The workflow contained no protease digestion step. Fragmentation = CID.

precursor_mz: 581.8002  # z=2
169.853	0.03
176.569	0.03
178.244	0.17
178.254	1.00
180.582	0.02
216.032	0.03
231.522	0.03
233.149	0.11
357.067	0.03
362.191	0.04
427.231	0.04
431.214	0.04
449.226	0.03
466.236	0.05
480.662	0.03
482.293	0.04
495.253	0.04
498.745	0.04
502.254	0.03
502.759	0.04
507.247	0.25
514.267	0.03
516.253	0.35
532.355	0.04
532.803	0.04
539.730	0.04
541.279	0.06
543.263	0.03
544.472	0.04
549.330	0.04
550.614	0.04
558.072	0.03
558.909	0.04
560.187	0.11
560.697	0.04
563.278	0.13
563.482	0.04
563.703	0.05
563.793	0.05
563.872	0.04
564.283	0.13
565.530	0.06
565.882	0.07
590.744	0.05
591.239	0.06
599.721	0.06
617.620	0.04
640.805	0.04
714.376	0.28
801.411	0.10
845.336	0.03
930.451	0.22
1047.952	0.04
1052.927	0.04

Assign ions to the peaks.
y2 at 233.149, y3 at 362.191, y4 at 449.226, b4 at 427.231, b7 at 714.376, b8 at 801.411, b9 at 930.451, b10 2+ at 516.253, y4-H2O at 431.214, b10-H2O 2+ at 507.247

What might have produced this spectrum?
SPNKSSISETL
Estimated probability: 99%

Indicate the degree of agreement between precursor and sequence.
-1.6 ppm, based on a calculated m/z of 581.8011.

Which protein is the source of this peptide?
Cell division cycle-associated protein 2 (CDCA2, Q69YH5), residues 470 to 480.